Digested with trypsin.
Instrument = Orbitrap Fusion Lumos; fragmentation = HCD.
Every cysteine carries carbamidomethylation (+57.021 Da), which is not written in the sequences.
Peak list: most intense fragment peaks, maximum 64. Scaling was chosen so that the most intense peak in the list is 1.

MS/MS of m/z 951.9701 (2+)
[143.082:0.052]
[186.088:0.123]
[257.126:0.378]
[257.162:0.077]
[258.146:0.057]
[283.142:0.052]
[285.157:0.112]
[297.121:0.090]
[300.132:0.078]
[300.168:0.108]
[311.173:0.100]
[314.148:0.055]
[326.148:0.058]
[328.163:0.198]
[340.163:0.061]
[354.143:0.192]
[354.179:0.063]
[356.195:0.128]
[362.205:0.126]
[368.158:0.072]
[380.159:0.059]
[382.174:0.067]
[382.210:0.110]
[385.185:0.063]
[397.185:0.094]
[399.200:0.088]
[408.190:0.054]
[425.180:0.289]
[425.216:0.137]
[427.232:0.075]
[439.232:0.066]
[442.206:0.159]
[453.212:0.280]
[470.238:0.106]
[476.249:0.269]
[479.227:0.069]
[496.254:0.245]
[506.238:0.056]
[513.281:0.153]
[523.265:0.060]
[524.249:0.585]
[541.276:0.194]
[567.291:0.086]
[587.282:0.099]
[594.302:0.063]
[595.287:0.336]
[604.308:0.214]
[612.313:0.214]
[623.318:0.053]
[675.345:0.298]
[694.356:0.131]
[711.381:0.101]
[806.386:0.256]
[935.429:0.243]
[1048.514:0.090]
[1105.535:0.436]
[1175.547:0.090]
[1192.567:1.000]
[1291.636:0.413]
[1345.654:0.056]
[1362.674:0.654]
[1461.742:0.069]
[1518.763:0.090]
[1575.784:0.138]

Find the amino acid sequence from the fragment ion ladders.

Given a precursor m/z of 951.9701 and a charge of 2+, the neutral mass equals 1901.926 Da.

y-ion series, C-terminus onward, starting at 19.018 (water plus a proton):
y(n) 362.205: +343.187 = an open gap
y(n) 476.249: +114.044 = N
y(n) 604.308: +128.059 = Q
y(n) 675.345: +71.037 = A
y(n) 806.386: +131.041 = M
y(n) 935.429: +129.043 = E
y(n) 1048.514: +113.085 = L/I
y(n) 1105.535: +57.021 = G
y(n) 1192.567: +87.032 = S
y(n) 1291.636: +99.069 = V
y(n) 1362.674: +71.038 = A
y(n) 1461.742: +99.068 = V
y(n) 1518.763: +57.021 = G
y(n) 1575.784: +57.021 = G
The whole peptide (MH+) lies 327.15 above the last y ion, matching an open gap

b-ion ladder, read starting at the N-terminus, from a single proton (1.007):
b2 143.082: +142.075 = tentatively A + A
b3 257.126: +114.044 = N
b4 328.163: +71.037 = A
b5 385.185: +57.022 = G
b6 442.206: +57.021 = G
b7 541.276: +99.070 = V
b8 612.313: +71.037 = A
b9 711.381: +99.068 = V

These singly charged ions give only part of the sequence: {142.075}NAGGVAVSGLEMAQN{343.187}. Leu and Ile weigh the same, so both are written L.

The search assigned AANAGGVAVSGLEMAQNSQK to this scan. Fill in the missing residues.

142.075 Da is AA, whose residues add up to 142.074.
343.187 Da is SQK, whose residues add up to 343.186.
The whole peptide comes to 1901.927 Da, against 1901.926 measured.

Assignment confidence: 99%
Assignments:
b2	143.082
internal AN	186.088
b3	257.126
y2-H2O	257.162
y2-NH3	258.146
internal AGGV	285.157
internal NAGG	300.132
a4	300.168
internal AQN	314.148
b4	328.163
y3	362.205
b5-NH3	368.158
b5	385.185
b6-NH3	425.180
b6	442.206
y4	476.249
a7	513.281
b7-H2O	523.265
b7-NH3	524.249
b7	541.276
y5-NH3	587.282
b8-H2O	594.302
b8-NH3	595.287
y5	604.308
b8	612.313
y6	675.345
b9-NH3	694.356
b9	711.381
y7	806.386
y8	935.429
y9	1048.514
y10	1105.535
y11-NH3	1175.547
y11	1192.567
y12	1291.636
y13-NH3	1345.654
y13	1362.674
y14	1461.742
y15	1518.763
y16	1575.784